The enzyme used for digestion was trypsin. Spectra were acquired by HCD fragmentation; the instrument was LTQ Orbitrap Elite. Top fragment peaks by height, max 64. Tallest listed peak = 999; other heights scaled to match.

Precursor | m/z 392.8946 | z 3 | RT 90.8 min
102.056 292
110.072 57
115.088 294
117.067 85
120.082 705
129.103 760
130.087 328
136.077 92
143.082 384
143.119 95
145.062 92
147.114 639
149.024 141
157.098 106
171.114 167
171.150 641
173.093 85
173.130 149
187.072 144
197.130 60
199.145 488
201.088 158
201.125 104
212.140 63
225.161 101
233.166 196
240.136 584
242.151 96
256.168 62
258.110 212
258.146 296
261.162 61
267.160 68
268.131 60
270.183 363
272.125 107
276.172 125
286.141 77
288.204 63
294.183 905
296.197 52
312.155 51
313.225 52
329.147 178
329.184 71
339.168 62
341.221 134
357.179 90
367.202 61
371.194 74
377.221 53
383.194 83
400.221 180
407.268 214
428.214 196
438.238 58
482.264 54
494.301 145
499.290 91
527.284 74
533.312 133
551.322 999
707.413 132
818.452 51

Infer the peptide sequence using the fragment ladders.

Precursor: m/z 392.8946; charge: 3+; neutral mass: 1175.662 Da.

y series, C-terminal residue first, counted from water plus a proton (19.018):
y1 147.114: +128.096 = K
y2 294.183: +147.069 = F
y3 407.268: +113.085 = L/I
y4 494.301: +87.033 = S
y5 551.322: +57.021 = G
y? 707.413: +156.091 = a gap consistent with R, or G + V
Subtracting the last y ion from MH+: 469.26 = a stretch of undetermined residues

b-ion series, N-terminus onward, starting at 1.007 (a proton):
b2 199.145: +198.138 = perhaps V + V
b3 270.183: +71.038 = A
b4 341.221: +71.038 = A
b? 527.284: +186.063 = a gap consistent with W, or A + D, or E + G

Joining the ladders at b 341.221 and y 707.413: 129.04 = E
Joining the ladders at b 527.284 and y 707.413: 57.02 = G
Joining the ladders at b 527.284 and y 551.322: 99.07 = V

Putting the steps together: [198.138 Da]AAEGVGSLFK. This is not a full sequence. I and L are not distinguished.

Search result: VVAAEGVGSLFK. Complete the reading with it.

VV accounts for the 198.138 gap (calc. 198.137).
Its calculated mass is 1175.655 Da, and the precursor gives 1175.662.

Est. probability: 0.99
Matched peaks: immonium E at 102.06, AA-CO internal at 115.09, GS-CO internal at 117.07, immonium F at 120.08, y(1)-H2O at 129.10, y(1)-NH3 at 130.09, AA internal at 143.08, VA-CO internal at 143.12, GS internal at 145.06, y(1) at 147.11, GV internal at 157.10, VA internal at 171.11, a(2) at 171.15, AE-CO internal at 173.09, SL-CO internal at 173.13, EG internal at 187.07, b(2) at 199.15, AE internal at 201.09, SL internal at 201.13, LF-CO internal at 233.17, GSL-H2O internal at 240.14, VAA internal at 242.15, AEG internal at 258.11, GSL internal at 258.15, LF internal at 261.16, y(5)-H2O^2 at 267.16, EGV-H2O internal at 268.13, b(3) at 270.18, AAE internal at 272.13, y(2)-H2O at 276.17, EGV internal at 286.14, y(2) at 294.18, a(4) at 313.23, AAEG internal at 329.15, b(4) at 341.22, AEGV internal at 357.18, VAAE internal at 371.19, y(3) at 407.27, y(4) at 494.30, a(6) at 499.29, b(6) at 527.28, y(5)-H2O at 533.31, y(5) at 551.32, y(7) at 707.41, y(8)-H2O at 818.45